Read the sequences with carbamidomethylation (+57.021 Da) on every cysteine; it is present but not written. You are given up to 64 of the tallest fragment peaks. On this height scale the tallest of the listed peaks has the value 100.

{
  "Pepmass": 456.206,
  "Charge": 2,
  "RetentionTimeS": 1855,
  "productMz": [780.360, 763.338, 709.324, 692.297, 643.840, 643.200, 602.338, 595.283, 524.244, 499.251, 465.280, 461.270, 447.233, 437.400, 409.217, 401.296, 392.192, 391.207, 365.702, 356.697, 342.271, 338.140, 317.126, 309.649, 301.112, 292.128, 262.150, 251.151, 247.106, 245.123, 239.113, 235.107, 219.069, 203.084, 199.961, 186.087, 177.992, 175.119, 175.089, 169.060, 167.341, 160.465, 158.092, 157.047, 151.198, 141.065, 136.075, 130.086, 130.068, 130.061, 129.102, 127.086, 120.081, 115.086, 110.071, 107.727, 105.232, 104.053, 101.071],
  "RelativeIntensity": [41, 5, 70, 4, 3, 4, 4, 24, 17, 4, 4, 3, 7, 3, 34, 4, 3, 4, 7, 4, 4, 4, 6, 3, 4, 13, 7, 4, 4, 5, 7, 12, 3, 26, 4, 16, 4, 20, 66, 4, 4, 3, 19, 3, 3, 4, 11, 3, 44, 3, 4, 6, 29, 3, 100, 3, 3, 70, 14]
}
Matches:
1) MANADFSR | 0.99
Chemical formula: C37H58N12O13S | Share of listed intensity explained: 61% | Backbone bonds with an ion: 7 of 7 | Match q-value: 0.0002 | Protein: 60S ribosomal protein L4, putative (bma-rpl-4, A0A0J9XN73) | Protein's organism: Brugia malayi | Stretches of unproven order: none
Matched peaks: 104.053 immonium M, 120.081 immonium F, 158.092 y1-NH3, 175.089 a2, 175.119 y1, 186.087 int(AN), 203.084 b2, 235.107 int(FS), 245.123 y2-NH3, 262.150 y2, 301.112 int(NAD), 317.126 b3, 391.207 y3-H2O, 392.192 y3-NH3, 409.217 y3, 524.244 y4, 595.283 y5, 692.297 y6-NH3, 709.324 y6, 763.338 y7-NH3, 780.360 y7

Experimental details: Origin (species): Brugia malayi. The sample: material: whole worms; time: adult female; treatment: PNGase F deglycosylation in 18O water; extract: total tryptic peptides (no enrichment). enzyme=trypsin. Precursors were fragmented using HCD; instrument: Q Exactive.